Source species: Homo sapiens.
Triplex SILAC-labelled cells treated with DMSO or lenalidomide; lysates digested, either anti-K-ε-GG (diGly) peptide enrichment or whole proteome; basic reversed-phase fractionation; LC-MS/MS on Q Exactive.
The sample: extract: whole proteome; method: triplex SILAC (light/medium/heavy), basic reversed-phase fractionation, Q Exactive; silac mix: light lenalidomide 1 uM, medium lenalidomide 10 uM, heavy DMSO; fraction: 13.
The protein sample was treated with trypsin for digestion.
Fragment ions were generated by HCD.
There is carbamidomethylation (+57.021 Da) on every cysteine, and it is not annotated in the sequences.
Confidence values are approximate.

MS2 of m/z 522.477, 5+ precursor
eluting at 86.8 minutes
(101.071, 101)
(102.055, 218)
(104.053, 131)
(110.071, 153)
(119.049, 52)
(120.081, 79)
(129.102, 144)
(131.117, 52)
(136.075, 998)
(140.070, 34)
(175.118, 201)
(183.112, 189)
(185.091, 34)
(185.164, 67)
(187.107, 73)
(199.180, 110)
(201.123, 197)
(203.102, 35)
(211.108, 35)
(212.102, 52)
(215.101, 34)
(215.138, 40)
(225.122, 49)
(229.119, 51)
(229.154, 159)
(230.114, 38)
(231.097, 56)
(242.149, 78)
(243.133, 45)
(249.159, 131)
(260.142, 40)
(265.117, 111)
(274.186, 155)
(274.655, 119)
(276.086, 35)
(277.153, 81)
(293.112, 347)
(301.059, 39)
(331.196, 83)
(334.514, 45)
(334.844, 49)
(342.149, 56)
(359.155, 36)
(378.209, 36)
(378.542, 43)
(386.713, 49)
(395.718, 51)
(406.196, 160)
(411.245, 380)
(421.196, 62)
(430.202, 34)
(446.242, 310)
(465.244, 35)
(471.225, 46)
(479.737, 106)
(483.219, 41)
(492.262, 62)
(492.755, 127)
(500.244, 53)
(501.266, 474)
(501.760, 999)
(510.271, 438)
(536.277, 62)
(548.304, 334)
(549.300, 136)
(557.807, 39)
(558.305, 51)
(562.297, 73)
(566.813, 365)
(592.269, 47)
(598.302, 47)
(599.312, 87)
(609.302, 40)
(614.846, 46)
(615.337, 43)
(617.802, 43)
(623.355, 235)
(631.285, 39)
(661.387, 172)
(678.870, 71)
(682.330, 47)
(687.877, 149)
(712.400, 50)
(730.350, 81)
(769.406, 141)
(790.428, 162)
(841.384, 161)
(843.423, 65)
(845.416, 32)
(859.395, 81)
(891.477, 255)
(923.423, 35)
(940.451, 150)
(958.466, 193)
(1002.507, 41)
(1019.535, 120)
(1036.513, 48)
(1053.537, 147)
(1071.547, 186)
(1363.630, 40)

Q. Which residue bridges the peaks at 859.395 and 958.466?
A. The distance between the peaks is 99.071, which fits the residue mass of valine (V), 99.068.

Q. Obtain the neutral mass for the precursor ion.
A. 2607.349 Da, i.e. (m/z − 1.00728) × 5.

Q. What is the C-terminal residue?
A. Arginine [R].

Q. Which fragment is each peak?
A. 101.071 immonium Q, 102.055 a1, 104.053 immonium M, 110.071 immonium H, 136.075 immonium Y, 175.118 y1, 187.107 int DV-CO, 201.123 a2, 203.102 int TE-CO, 211.108 b2-H2O, 212.102 int QT-H2O, 215.101 int DV, 215.138 int EL-CO, 225.122 int EL-H2O, 229.119 b2, 230.114 int QT, 231.097 int TE, 242.149 int IQ, 243.133 int EL, 249.159 int IY-CO, 260.142 int MK, 265.117 int YE-CO, 274.186 y2, 274.655 y4^2+, 277.153 int IY, 293.112 int YE, 331.196 y5^2+, 342.149 b3-H2O, 359.155 int QTE, 378.209 y9^3+, 378.542 y9^3+ isotope, 386.713 y6-H2O^2+, 395.718 y6^2+, 406.196 int IYE, 411.245 y3, 421.196 b7-H2O^2+, 430.202 b7^2+, 446.242 y7^2+, 471.225 b4-NH3, 479.737 b8^2+, 500.244 int KQQD, 501.266 y8-H2O^2+, 501.760 y8-NH3^2+, 510.271 y8^2+, 536.277 b9^2+, 548.304 y4, 557.807 y9-H2O^2+, 558.305 y9-NH3^2+, 566.813 y9^2+, 598.302 b5-H2O, 614.846 y10-NH3^2+, 617.802 b10^2+, 623.355 y10^2+, 661.387 y5, 678.870 y11-H2O^2+, 682.330 b11^2+, 687.877 y11^2+, 769.406 y12^2+, 790.428 y6, 841.384 b7-H2O, 859.395 b7, 891.477 y7, 940.451 b8-H2O, 958.466 b8, 1002.507 y8-NH3, 1019.535 y8, 1053.537 b9-H2O, 1071.547 b9

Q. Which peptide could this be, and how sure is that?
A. EVMKQQDVIYELIQTELHHVR
Probability: 0.99
Next best: -

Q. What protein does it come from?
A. Rho guanine nucleotide exchange factor 2 (ARHGEF2, Q92974), residues 232 to 252.